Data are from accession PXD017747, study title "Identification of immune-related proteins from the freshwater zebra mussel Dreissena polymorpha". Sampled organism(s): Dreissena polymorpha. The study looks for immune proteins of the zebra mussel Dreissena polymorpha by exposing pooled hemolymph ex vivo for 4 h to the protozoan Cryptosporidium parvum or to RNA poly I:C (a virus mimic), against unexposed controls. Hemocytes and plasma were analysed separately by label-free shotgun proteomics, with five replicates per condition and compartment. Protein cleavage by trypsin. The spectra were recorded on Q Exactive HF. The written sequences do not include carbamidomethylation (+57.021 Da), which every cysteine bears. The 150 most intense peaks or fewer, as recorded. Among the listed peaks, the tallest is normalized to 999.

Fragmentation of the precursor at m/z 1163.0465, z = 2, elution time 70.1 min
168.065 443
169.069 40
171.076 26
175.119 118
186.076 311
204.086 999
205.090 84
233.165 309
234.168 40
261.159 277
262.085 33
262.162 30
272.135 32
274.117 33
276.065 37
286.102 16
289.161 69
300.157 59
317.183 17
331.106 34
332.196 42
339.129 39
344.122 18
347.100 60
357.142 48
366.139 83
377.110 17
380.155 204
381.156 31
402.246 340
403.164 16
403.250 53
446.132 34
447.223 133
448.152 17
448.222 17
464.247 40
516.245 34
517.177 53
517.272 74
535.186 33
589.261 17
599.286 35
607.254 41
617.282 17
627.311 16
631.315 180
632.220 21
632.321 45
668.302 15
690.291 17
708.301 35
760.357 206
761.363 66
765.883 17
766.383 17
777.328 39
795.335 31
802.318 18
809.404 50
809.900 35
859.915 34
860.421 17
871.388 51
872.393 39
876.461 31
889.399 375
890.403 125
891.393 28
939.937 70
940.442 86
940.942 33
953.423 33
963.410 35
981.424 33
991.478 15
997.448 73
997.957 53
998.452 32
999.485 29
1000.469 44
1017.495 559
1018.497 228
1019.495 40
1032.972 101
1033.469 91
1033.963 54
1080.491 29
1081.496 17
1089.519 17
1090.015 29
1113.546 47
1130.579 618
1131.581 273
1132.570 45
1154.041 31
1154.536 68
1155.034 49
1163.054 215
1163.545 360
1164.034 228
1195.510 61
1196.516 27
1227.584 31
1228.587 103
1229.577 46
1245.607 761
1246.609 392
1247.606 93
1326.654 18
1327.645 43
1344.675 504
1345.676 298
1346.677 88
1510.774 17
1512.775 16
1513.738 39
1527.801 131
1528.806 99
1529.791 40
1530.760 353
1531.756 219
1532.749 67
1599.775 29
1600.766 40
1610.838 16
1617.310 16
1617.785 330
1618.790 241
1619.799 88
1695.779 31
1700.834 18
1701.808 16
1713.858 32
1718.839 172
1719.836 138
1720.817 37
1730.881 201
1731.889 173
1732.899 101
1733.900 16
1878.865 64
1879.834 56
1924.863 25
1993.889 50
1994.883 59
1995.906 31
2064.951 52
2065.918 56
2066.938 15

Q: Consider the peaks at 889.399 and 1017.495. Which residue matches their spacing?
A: The spacing comes out at 128.096. That corresponds to lysine (K), residue mass 128.095.

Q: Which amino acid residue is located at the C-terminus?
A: Arginine (R)

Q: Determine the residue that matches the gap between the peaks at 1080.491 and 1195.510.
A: The step is 115.019; aspartate (D) has residue mass 115.027 and matches it.

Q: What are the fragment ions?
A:
  175.119 y1
  289.161 y2
  402.246 y3
  517.272 y4
  631.315 y5
  760.357 y6
  889.399 y7
  1017.495 y8
  1130.579 y9
  1245.607 y10
  1344.675 y11
  1530.760 y12
  765.883 y12²⁺
  1617.785 y13
  809.404 y13²⁺
  1718.839 y14
  859.915 y14²⁺
  1878.865 y15
  939.937 y15²⁺
  1993.889 y16
  997.448 y16²⁺
  1032.972 y17²⁺
  1089.519 y18²⁺
  261.159 b2
  332.196 b3
  447.223 b4
  607.254 b5
  708.301 b6
  795.335 b7
  1080.491 b9
  1195.510 b10
  272.135 y2-NH3
  871.388 y7-H2O
  999.485 y8-H2O
  1000.469 y8-NH3
  1113.546 y9-NH3
  1228.587 y10-NH3
  1326.654 y11-H2O
  1327.645 y11-NH3
  1513.738 y12-NH3
  1599.775 y13-H2O
  1600.766 y13-NH3
  1700.834 y14-H2O
  1701.808 y14-NH3
  690.291 b6-H2O
  777.328 b7-H2O
  963.410 b8-H2O
  953.423 b16-H2O²⁺
  233.165 a2
  1154.041 p-H2O²⁺
  1154.536 p-NH3²⁺
  262.085 internal CT
  274.117 internal SW
  276.065 internal DC
  300.157 internal LAD
  347.100 internal ADC
  377.110 internal DCT
  448.152 internal ADCT
  234.168 a2+i
  262.162 b2+i
  403.250 y3+i
  632.321 y5+i
  761.363 y6+i
  766.383 y12²⁺+i
  809.900 y13²⁺+i
  860.421 y14²⁺+i
  872.393 y7-H2O+i
  890.403 y7+i
  940.442 y15²⁺+i
  940.942 y15²⁺+2i
  997.957 y16²⁺+i
  998.452 y16²⁺+2i
  1018.497 y8+i
  1019.495 y8+2i
  1033.469 y17²⁺+i
  1033.963 y17²⁺+2i
  1081.496 b9+i
  1090.015 y18²⁺+i
  1131.581 y9+i
  1155.034 p-NH3²⁺+i
  1196.516 b10+i
  1246.609 y10+i
  1247.606 y10+2i
  1345.676 y11+i
  1346.677 y11+2i
  1531.756 y12+i
  1532.749 y12+2i
  1618.790 y13+i
  1619.799 y13+2i
  1719.836 y14+i
  1994.883 y16+i

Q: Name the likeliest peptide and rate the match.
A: FLADCTSWVDIKEENDLNR
Probability: 99%
Other candidates: -

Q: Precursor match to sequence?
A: The m/z calculates to 1163.0444, so the error is +1.8 ppm.

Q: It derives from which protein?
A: Uncharacterized protein (DPMN_145644, A0A9D4J1D9), residues 426 to 444.